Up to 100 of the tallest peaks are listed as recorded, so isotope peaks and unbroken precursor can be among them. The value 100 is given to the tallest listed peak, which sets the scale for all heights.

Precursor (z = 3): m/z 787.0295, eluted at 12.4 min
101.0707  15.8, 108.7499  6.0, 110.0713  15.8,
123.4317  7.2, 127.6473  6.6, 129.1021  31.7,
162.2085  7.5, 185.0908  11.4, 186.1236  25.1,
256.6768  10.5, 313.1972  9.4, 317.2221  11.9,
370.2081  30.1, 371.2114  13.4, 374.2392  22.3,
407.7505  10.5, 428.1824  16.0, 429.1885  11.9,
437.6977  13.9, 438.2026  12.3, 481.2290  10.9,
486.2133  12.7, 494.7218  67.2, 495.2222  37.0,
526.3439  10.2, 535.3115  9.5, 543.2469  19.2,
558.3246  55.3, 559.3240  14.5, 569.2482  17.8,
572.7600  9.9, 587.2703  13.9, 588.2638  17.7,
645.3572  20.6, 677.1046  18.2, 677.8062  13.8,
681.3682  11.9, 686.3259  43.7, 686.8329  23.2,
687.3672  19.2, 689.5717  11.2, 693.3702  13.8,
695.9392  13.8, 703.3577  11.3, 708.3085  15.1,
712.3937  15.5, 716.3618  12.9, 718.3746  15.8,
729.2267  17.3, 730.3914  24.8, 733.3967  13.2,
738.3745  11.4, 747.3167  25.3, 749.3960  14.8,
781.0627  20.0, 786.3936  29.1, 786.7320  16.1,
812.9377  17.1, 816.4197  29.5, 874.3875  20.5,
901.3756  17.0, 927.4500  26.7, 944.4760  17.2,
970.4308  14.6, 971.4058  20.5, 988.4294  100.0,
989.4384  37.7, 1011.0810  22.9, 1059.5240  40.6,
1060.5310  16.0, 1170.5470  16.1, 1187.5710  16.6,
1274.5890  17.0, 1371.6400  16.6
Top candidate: GGQAHHGTQNPSQDQGNSPSGKGL - 0.99
Molecular formula: C94H147N35O37 | Monoisotopic mass: 2358.0697 Da | Explained intensity: 63% | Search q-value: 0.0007 | Protein: Semenogelin-2 (SEMG2, Q02383) | Residues: 132-155 | Observed mass: 2358.067 Da | Order not shown by the fragments: G1-H6, G7-Q9, G16-N17, P19-S20, K22-L24
Fragment annotation: imm Q (101.0707) | imm H (110.0713) | PS internal (185.0908) | GK internal (186.1236) | y3+ (317.2221) | PSGK internal (370.2081) | PSGK internal iso1 (371.2114) | y4+ (374.2392) | b9++ (437.6977) | b9++ iso1 (438.2026) | b10-NH3++ (486.2133) | b10++ (494.7218) | b10++ iso1 (495.2222) | b11++ (543.2469) | y6+ (558.3246) | y6+ iso1 (559.3240) | b6+ (588.2638) | y7+ (645.3572) | y14-NH3++ (677.8062) | y14++ (686.3259) | y14++ iso1 (686.8329) | b14++ (708.3085) | y9+ (816.4197) | b9+ (874.3875) | b18++ (901.3756) | y10-NH3+ (927.4500) | y10+ (944.4760) | b10-H2O+ (970.4308) | b10-NH3+ (971.4058) | b10+ (988.4294) | b10+ iso1 (989.4384) | y11+ (1059.5240) | y11+ iso1 (1060.5310) | y12-NH3+ (1170.5470) | y12+ (1187.5710) | y13+ (1274.5890) | y14+ (1371.6400)

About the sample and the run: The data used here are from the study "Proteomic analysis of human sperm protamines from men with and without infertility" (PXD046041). Sample organism: Homo sapiens. Experimental condition: material: sperm; extract: acid-extracted protamines, gel bands of protamine 1 and 2. For digestion, chymotrypsin was used. Mass spectrometer used: Orbitrap Fusion Lumos.